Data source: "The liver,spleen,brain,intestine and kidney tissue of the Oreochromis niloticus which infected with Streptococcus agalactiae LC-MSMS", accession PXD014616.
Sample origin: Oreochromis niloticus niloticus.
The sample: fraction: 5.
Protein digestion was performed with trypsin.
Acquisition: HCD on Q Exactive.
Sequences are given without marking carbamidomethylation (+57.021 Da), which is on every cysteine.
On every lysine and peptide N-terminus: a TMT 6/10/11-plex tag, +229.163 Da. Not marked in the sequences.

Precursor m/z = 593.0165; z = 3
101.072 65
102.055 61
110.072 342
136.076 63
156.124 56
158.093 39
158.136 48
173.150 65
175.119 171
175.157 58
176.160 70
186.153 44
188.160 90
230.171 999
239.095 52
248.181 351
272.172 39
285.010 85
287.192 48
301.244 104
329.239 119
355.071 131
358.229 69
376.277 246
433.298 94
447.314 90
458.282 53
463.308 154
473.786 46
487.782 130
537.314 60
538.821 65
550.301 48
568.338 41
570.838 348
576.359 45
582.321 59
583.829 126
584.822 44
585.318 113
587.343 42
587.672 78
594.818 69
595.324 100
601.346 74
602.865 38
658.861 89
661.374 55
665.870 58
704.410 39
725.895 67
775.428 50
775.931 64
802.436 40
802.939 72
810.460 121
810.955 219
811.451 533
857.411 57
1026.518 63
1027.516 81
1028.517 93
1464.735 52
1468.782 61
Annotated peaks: 376.277 [y1+ +K] | 447.314 [y2+ +A] | 576.359 [y3+ +E] | 704.410 [y4+ +Q] | 487.782 [b4++] | 537.314 [b5++ +V] | 601.346 [b6++ +Q] | 665.870 [b7++ +E] | 587.343 [p-NH3+++] | 101.072 [immonium Q] | 102.055 [immonium E] | 230.171 [tag ion] | 587.672 [p-NH3+++ 13C]
Call: EKEEVQEAK
P(correct): 0.90
PTMs: only the fixed ones | Formula: C69[13C]12H136N15[15N]3O25 | Theoretical neutral mass: 1776.0238 Da | Precursor error: +2.2 ppm | Intensity explained: 28% | Protein: Bromodomain adjacent to zinc finger domain protein 1A (BAZ1A, I3JZN7) | Residues: 324-332 | Species: Oreochromis niloticus | Order taken from the database: E1-E4